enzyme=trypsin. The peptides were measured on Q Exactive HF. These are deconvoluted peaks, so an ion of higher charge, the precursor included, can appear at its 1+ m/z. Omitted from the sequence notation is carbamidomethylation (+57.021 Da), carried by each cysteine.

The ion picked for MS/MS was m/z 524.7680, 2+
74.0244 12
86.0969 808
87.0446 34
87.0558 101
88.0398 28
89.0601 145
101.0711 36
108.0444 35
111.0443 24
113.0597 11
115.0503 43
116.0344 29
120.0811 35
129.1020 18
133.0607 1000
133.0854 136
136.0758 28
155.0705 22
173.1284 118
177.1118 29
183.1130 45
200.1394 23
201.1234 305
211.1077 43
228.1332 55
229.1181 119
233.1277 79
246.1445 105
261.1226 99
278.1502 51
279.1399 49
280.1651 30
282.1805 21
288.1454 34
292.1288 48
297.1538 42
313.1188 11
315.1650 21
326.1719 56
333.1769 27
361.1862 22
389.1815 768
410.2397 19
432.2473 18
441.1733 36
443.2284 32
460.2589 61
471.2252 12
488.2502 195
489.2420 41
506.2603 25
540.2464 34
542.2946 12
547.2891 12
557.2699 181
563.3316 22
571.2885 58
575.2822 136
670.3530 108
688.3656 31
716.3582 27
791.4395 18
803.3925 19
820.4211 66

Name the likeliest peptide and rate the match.
DIMKEVEGK (85%); or something else (15%)

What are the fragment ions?
86.0969 → imm L/I
389.1815 → int MKE
201.1234 → a2
488.2502 → b4
229.1181 → b2
820.4211 → y7
460.2589 → a4
211.1077 → b2-H2O
688.3656 → a6
88.0398 → a1
333.1769 → y3
716.3582 → b6
315.1650 → y3-H2O
803.3925 → y7-NH3
129.1020 → y1-H2O
432.2473 → y4
471.2252 → b4-NH3

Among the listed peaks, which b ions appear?
b2, b4 and b6.

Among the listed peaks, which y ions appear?
y3, y4 and y7.

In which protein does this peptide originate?
Serine aminopeptidase S33 domain-containing protein (AXX17_At5g14450, A0A178UN89), residues 324 to 332; it is shared, with other genes numbering 3.

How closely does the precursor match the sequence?
The m/z calculates to 524.7708, so the error is -5.3 ppm.